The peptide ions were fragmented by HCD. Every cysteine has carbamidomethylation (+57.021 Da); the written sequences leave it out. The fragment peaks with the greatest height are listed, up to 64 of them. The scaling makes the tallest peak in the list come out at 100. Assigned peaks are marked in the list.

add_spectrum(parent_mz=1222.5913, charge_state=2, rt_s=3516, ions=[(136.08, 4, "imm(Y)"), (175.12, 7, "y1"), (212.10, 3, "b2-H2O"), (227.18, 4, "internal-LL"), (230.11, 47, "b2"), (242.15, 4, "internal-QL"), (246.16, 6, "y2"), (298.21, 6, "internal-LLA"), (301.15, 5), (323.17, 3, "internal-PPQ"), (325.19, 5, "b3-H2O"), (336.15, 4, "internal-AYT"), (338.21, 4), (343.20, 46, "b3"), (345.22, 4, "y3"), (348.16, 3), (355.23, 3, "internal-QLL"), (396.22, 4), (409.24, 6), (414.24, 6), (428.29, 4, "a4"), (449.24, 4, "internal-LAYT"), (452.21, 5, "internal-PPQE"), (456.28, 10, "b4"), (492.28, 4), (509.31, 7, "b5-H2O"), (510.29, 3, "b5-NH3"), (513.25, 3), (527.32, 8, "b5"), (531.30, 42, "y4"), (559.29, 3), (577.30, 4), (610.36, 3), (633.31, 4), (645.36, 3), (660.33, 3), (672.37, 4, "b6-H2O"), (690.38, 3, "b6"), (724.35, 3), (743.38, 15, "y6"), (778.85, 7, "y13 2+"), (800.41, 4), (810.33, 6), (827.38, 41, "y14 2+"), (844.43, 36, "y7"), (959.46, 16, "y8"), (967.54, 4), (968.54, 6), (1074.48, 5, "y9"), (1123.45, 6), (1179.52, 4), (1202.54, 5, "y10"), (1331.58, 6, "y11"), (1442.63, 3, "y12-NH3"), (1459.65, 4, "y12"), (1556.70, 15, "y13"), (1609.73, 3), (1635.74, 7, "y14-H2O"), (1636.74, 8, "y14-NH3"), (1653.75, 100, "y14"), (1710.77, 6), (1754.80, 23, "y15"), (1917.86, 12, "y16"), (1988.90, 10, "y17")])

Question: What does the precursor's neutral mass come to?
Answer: 2443.168 Da, which is the difference m/z − 1.00728 multiplied by 2.

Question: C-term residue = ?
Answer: It is arginine (R).

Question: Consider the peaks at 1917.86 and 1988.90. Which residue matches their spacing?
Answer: Between the peaks lies a gap of 71.04, matching alanine (A), for which the residue mass is 71.04.

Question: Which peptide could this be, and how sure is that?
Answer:
1. TQLLAYTPPQEQDDTPDWVAR (secure)